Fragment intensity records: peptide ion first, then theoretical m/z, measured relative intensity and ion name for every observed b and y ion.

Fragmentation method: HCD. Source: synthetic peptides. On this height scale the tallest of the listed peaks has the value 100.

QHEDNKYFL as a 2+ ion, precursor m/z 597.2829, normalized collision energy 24
132.102, int 21 y1
266.125, int 24 b2
279.170, int 100 y2
395.167, int 8 b3
458.201, int 11 b7++
531.736, int 72 b8++
533.254, int 38 y8++
684.372, int 24 y5
752.332, int 12 b6
799.398, int 22 y6
915.396, int 22 b7
928.441, int 72 y7

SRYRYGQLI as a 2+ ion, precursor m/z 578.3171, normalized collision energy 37
132.102, int 70 y1
244.140, int 37 b2
245.186, int 57 y2
282.156, int 47 b4++
363.688, int 10 b5++
392.198, int 70 b6++
407.204, int 7 b3
456.228, int 67 b7++
512.770, int 33 b8++
534.801, int 17 y8++
563.305, int 30 b4
749.430, int 17 y6
783.390, int 60 b6
911.448, int 10 b7
912.494, int 100 y7

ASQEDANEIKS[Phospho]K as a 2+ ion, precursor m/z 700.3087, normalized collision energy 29
159.076, int 27 b2
314.111, int 53 y2
416.178, int 34 b4
531.205, int 39 b5
555.290, int 34 y4
621.274, int 26 y10++
664.790, int 30 y11++
845.327, int 41 b8
869.413, int 55 y7
958.411, int 55 b9
984.440, int 100 y8
1086.506, int 33 b10
1113.482, int 42 y9

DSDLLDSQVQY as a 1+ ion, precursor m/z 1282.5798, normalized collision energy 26
310.140, int 16 y2
318.093, int 14 b3
409.208, int 9 y3
431.177, int 41 b4
537.267, int 11 y4
544.261, int 48 b5
624.299, int 9 y5
659.288, int 30 b6
739.326, int 5 y6
746.320, int 26 b7
852.410, int 5 y7
874.379, int 55 b8
965.494, int 2 y8
973.447, int 100 b9
1101.506, int 13 b10

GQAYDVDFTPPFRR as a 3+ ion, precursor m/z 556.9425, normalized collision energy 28
175.119, int 3 y1
186.087, int 37 b2
257.124, int 12 b3
336.701, int 5 y5++
387.224, int 2 y6++
460.759, int 19 y7++
518.272, int 12 y8++
567.806, int 26 y9++
625.320, int 35 y10++
672.394, int 3 y5
706.852, int 50 y11++
742.370, int 100 y12++

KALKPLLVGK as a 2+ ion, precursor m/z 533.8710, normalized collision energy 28
147.113, int 20 y1
200.139, int 12 b2
204.134, int 71 y2
303.203, int 28 y3
313.223, int 24 b3
377.763, int 3 y7++
382.773, int 4 b7++
416.287, int 7 y4
432.307, int 5 b8++
434.305, int 6 y8++
441.318, int 33 b4
460.818, int 3 b9++
469.823, int 36 y9++
529.371, int 2 y5
538.371, int 1 b5
626.424, int 100 y6
651.455, int 5 b6
754.519, int 32 y7
764.539, int 27 b7
863.608, int 57 b8
867.603, int 53 y8
920.629, int 20 b9
938.640, int 65 y9